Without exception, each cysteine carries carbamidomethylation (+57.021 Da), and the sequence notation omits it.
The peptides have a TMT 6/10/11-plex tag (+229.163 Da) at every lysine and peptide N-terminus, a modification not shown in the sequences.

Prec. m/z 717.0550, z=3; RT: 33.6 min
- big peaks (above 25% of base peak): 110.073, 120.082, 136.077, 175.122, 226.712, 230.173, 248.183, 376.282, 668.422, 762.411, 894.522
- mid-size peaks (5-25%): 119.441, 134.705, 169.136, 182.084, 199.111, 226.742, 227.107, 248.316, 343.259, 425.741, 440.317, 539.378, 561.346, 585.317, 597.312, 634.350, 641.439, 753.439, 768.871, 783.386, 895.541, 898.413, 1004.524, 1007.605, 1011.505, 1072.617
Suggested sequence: PIVEPEIMLDGEHGIDR
Chance of being right: 0.99
Modified residues: only the fixed ones
Chemical formula: C91[13C]4H154N23[15N]O30S
Error: +16.0 ppm
Precursor neutral mass: 2148.143 Da
Residues whose order the peaks leave open: P1-I2, P5-E6, G11-E12, H13-D16
Explained peaks: 175.122 (y1); 597.312 (y5); 783.386 (y7); 898.413 (y8); 1011.505 (y9); 440.317 (b2); 539.378 (b3); 668.422 (b4); 894.522 (b6); 1007.605 (b7); 110.073 (imm. H); 230.173 (whole tag); 895.541 (b6 isotope)

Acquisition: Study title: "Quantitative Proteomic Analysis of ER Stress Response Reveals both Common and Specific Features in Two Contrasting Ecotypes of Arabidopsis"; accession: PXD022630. Species sampled: Arabidopsis thaliana. The sample: material: whole seedlings. The protein sample was treated with trypsin for digestion. Instrument and fragmentation method: Q Exactive, HCD.